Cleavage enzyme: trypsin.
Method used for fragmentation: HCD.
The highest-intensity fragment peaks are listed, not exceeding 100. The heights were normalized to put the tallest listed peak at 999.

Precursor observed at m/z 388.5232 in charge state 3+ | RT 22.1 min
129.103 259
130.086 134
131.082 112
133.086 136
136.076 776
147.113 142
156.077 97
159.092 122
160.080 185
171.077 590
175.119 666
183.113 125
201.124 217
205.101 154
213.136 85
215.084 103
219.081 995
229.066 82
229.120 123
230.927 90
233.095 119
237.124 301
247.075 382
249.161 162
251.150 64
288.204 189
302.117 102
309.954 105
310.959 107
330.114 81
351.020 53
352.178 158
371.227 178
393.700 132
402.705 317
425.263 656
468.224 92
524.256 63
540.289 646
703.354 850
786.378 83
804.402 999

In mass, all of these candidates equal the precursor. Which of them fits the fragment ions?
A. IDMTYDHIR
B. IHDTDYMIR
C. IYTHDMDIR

Answer: A

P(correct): 99%
Labelled peaks:
  804.402 y6+
  219.081 internal DM-CO
  703.354 y5+
  136.076 Y immonium
  175.119 y1+
  425.263 y3+
  540.289 y4+
  247.075 internal DM
  402.705 y6++
  201.124 a2+
  288.204 y2+
  352.178 y5++
  205.101 internal MT-CO
  393.700 y6-H2O++
  229.120 b2+
  233.095 internal MT
  215.084 internal MT-H2O
  468.224 y7++
  213.136 y3++
  251.150 internal HI